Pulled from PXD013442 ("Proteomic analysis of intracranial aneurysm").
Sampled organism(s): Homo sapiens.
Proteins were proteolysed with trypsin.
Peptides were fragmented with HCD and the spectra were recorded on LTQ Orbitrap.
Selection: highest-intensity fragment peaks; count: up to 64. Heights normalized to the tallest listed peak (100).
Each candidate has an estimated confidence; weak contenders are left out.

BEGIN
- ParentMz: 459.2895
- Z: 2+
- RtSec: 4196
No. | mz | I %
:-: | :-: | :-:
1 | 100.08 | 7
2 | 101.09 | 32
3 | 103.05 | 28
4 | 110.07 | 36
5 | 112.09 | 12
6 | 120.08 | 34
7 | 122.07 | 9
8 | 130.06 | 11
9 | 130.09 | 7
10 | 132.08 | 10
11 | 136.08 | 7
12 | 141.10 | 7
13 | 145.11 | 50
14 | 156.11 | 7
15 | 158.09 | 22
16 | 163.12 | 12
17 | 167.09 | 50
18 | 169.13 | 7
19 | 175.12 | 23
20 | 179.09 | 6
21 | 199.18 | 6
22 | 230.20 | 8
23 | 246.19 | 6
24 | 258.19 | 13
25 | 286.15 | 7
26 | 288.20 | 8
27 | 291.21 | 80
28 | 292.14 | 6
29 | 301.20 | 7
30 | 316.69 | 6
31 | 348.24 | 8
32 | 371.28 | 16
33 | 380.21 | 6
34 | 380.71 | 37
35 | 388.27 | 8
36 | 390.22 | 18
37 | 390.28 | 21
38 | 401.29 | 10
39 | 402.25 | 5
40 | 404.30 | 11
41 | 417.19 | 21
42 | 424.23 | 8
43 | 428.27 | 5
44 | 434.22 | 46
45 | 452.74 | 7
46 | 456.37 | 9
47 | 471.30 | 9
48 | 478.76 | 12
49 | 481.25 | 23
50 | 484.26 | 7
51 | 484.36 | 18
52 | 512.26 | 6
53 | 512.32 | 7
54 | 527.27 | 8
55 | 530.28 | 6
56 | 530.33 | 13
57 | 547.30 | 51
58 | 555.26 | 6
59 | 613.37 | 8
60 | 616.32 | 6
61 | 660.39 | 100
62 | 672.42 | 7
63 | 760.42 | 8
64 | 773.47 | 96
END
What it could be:
* (itraq4)-LLLMGAR [99%]
PTMs: an iTRAQ 4-plex tag on the N-terminus
Elemental formula: C38[13C]3H76N11[15N]O9S
Calculated mass: 916.5650 Da
Error: -0.6 ppm
Matched intensity: 36%
Backbone bonds with an ion: 5 of 6
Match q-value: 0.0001
Source protein: Apolipoprotein B-100 (APOB, P04114)
Protein positions: 798-804
Observed mass: 916.564 Da
Annotated peaks: 112.09 = immonium R-NH3, 145.11 = intact tag, 158.09 = y1-NH3, 175.12 = y1, 230.20 = a1, 258.19 = b1, 286.15 = y3-NH3, 371.28 = b2, 417.19 = y4-NH3, 434.22 = y4, 456.37 = a3, 484.36 = b3, 530.28 = y5-NH3, 547.30 = y5, 660.39 = y6, 672.42 = b5